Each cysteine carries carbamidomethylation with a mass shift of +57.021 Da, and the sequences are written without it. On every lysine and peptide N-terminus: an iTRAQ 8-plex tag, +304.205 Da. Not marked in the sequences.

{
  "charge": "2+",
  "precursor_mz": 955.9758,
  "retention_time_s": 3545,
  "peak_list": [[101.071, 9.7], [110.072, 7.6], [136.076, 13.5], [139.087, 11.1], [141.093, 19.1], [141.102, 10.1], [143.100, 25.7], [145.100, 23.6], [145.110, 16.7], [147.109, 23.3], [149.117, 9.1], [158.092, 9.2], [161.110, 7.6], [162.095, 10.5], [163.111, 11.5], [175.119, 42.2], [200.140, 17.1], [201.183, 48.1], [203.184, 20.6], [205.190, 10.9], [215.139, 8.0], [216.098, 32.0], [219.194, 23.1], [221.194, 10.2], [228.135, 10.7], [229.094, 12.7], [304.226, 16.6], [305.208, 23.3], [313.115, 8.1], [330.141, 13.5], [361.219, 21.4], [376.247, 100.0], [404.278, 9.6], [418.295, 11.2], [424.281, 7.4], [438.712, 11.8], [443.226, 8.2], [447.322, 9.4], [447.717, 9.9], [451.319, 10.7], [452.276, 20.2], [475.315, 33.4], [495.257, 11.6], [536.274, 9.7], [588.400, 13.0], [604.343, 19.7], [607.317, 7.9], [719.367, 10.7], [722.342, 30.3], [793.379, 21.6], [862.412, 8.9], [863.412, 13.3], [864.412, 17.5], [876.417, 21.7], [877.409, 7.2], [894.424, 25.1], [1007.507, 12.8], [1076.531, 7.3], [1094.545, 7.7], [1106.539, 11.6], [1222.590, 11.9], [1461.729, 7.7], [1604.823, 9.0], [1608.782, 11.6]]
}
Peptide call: ACADATLSQITNNID
Conf.: almost certain
Alternatives: none in contention
Elemental formula: C71[13C]7H131N22[15N]O30S
Theoretical neutral mass: 1909.9358 Da
Precursor error: +0.6 ppm
From protein: Guanine nucleotide-binding protein G(I)/G(S)/G(T) subunit beta-1 (GNB1, P62873)
Protein positions: 24-38
Fragment matches: b1 376.247, b4 722.342, b6 894.424, b6-H2O 876.417, b5 793.379, TNN internal 330.141, b7 1007.507, b9 1222.590, imm. Q 101.071, b2 536.274, b3 607.317, b8 1094.545, b8-H2O 1076.531

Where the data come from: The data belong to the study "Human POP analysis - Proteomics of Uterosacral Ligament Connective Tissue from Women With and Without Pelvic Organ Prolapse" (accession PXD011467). The sample was obtained from Homo sapiens. The study looks for proteins that differ in uterosacral ligament connective tissue between women with pelvic organ prolapse and control women. Tissue from four prolapse patients and four controls was labelled with iTRAQ, and the labelled samples were pooled and analysed together; candidates were checked by western blot. The sample: material: uterosacral ligament connective tissue. Enzyme: trypsin. The spectra were recorded on Q Exactive.